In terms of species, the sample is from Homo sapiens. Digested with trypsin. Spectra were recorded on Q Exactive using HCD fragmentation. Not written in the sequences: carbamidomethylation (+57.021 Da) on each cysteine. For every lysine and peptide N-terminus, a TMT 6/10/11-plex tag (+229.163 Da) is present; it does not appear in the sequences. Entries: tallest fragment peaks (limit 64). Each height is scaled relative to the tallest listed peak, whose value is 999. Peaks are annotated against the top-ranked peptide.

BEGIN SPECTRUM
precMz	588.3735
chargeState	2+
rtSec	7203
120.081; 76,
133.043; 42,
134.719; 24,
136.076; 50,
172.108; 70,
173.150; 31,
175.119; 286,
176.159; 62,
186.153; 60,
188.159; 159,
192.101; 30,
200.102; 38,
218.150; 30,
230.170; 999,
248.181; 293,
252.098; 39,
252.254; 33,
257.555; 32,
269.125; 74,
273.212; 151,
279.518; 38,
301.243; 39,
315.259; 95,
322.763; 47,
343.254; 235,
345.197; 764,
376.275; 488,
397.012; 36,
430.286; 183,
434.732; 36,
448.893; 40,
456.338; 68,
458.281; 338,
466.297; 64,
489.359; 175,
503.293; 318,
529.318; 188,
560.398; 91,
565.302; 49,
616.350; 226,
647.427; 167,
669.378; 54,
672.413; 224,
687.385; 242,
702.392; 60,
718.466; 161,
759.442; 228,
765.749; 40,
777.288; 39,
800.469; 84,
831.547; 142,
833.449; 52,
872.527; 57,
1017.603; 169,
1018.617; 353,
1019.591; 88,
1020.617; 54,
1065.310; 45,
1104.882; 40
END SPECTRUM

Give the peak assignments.
230.170 cleaved tag, 345.197 b1, 376.275 y1, 430.286 a2, 458.281 b2, 489.359 y2, 529.318 b3, 560.398 y3, 616.350 b4, 647.427 y4, 669.378 b5-H2O, 687.385 b5, 718.466 y5, 800.469 b6, 831.547 y6

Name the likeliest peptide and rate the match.
DIASAIK
Assignment confidence: 99%
Also possible: none close
Further peaks fit a co-eluting peptide: ILTDSIQR (2+, m/z 587.85): 175.119 y1, 456.338 b2, 503.293 y4, 672.413 b4, 759.442 b5, 872.527 b6